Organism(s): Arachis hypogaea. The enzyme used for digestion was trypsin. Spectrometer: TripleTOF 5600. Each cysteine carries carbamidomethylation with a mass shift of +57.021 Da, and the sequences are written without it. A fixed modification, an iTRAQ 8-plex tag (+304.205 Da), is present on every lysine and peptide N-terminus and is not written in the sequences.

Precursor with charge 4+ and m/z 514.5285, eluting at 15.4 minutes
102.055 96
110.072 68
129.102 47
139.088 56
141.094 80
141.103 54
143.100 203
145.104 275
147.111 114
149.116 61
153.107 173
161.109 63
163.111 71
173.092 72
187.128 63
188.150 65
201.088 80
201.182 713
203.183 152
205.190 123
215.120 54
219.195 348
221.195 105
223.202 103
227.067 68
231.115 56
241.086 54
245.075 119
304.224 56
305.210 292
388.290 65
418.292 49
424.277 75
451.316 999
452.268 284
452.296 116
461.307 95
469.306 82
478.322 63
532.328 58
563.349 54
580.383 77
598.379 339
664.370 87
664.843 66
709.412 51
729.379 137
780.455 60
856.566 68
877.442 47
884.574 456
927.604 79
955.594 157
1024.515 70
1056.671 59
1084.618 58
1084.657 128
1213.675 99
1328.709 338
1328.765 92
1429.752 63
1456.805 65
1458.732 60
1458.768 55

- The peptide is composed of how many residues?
  Length: 9 residues.

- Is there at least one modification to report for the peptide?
  No, there is none to report.

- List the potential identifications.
  FKAEEDEFK - 99%

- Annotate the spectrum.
  102.055 imm E; 305.210 cleaved tag; 424.277 a1; 451.316 y1; 469.306 b3-H2O^2+; 478.322 b3^2+; 598.379 y2; 709.412 y3-H2O; 729.379 b7^2+; 856.566 a2; 884.574 b2; 927.604 a3; 955.594 b3; 1084.657 b4; 1213.675 b5; 1328.709 b6

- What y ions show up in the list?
  y1 and y2.

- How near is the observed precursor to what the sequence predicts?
  The m/z should be 514.5436 in theory, so the error is -29.3 ppm.